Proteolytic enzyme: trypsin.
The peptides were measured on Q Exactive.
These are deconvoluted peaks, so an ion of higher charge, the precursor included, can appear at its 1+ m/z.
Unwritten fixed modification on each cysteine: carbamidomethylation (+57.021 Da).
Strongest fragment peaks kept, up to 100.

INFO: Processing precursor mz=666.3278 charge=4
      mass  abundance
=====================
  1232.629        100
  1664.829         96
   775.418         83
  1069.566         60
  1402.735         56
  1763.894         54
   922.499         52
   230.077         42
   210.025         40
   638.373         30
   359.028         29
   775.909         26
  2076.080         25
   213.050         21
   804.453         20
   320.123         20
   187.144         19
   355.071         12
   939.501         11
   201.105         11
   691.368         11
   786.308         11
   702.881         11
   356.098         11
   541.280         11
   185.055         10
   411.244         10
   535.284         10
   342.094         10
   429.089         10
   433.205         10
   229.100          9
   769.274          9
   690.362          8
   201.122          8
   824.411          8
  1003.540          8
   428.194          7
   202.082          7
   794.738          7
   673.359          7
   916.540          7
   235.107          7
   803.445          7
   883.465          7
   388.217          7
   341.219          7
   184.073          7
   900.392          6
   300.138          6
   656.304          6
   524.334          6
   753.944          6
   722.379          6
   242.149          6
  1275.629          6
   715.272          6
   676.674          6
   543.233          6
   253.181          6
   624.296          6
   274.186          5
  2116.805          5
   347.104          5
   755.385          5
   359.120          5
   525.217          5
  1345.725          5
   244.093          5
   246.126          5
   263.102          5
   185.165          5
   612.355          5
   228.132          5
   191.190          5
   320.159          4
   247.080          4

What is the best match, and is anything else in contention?
DNEPMAGALVDFGLYFFHNLHVR (0.99)

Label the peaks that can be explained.
201.105 [internal-PM-28]; 202.082 [a2]; 213.050 [b2-17]; 228.132 [internal-NL]; 229.100 [internal-PM]; 230.077 [b2]; 235.107 [internal-DF-28]; 242.149 [internal-GAL]; 244.093 [internal-NE]; 263.102 [internal-DF]; 274.186 [y2]; 300.138 [internal-PMA]; 320.123 [internal-DFG]; 341.219 [internal-GALV]; 342.094 [b3-17]; 359.120 [b3]; 388.217 [y6^2+]; 411.244 [y3]; 428.194 [internal-PMAGA]; 433.205 [internal-DFGL]; 524.334 [y4]; 535.284 [y8^2+]; 541.280 [internal-PMAGAL]; 638.373 [y5]; 673.359 [y10^2+]; 715.272 [b7]; 769.274 [b8-17]; 786.308 [b8]; 824.411 [y13-17^2+]; 922.499 [y7]; 1069.566 [y8]; 1232.629 [y9]; 1345.725 [y10]; 1402.735 [y11]; 1664.829 [y13]; 1763.894 [y14]; 2076.080 [y18]

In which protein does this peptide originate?
Malate synthase (NEMVEDRAFT_v1g160432, A7RM90), residues 175 to 197.

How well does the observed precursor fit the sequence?
The error is +0.9 ppm, given a calculated m/z of 666.3272.

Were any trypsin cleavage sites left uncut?
None were missed.

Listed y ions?
y2, y3, y4, y5, y6, y7, y8, y9, y10, y11, y13, y14 and y18.